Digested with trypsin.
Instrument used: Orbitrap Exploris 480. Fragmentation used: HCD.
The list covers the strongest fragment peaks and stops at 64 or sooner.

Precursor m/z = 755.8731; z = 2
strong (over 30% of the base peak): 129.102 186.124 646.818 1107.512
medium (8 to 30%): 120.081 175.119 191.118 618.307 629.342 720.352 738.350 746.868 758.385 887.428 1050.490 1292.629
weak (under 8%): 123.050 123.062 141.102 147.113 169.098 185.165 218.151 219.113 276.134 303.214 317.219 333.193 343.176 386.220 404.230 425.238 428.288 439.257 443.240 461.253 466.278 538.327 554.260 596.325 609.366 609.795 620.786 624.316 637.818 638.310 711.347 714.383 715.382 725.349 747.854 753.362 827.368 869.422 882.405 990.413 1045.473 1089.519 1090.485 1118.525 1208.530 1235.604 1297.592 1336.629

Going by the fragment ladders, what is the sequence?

The 2+ precursor at m/z 755.8731 corresponds to a neutral mass of 1509.732 Da.

Start at 19.018 (water plus a proton) and follow the y series from the C-terminus:
y1 175.119: +156.101 = R
y2 303.214: +128.095 = K
y3 466.278: +163.064 = Y
y4 629.342: +163.064 = Y
y5 758.385: +129.043 = E
y6 887.428: +129.043 = E
y7 1050.490: +163.062 = Y
y8 1107.512: +57.022 = G
y9 1235.604: +128.092 = K
y10 1292.629: +57.025 = G
MH+ - last y ion: 218.11 = a gap (could be A + F, in either order)

b ions, from the N-terminus, starting at a proton (1.007):
b2 219.113: +218.106 = a gap (could be A + F, in either order)
b3 276.134: +57.021 = G
b4 404.230: +128.096 = K
b5 461.253: +57.023 = G
b6 624.316: +163.063 = Y
b7 753.362: +129.046 = E
b8 882.405: +129.043 = E
b9 1045.473: +163.068 = Y
b10 1208.530: +163.057 = Y
b11 1336.629: +128.099 = K
Mass difference, last b ion to MH+ minus H2O: 156.10 = R

Together the steps give {218.106}GKGYEEYYKR, with each open stretch written as its mass.

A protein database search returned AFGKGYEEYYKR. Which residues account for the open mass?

AF weighs 218.106, for the gap of 218.106.
Peptide mass: 1509.725 Da (calculated).

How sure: very high
Identified fragments: 175.119 = y1, 303.214 = y2, 466.278 = y3, 629.342 = y4, 758.385 = y5, 887.428 = y6, 1050.490 = y7, 1107.512 = y8, 554.260 = y8^2+, 1235.604 = y9, 618.307 = y9^2+, 1292.629 = y10, 646.818 = y10^2+, 720.352 = y11^2+, 219.113 = b2, 276.134 = b3, 404.230 = b4, 461.253 = b5, 624.316 = b6, 753.362 = b7, 882.405 = b8, 1045.473 = b9, 1208.530 = b10, 1336.629 = b11, 869.422 = y6-H2O, 1090.485 = y8-NH3, 609.795 = y9-NH3^2+, 637.818 = y10-H2O^2+, 638.310 = y10-NH3^2+, 711.347 = y11-H2O^2+, 386.220 = b4-H2O, 443.240 = b5-H2O, 191.118 = a2, 746.868 = precursor-H2O^2+, 186.124 = GK internal, 333.193 = FGK internal, 120.081 = Imm-F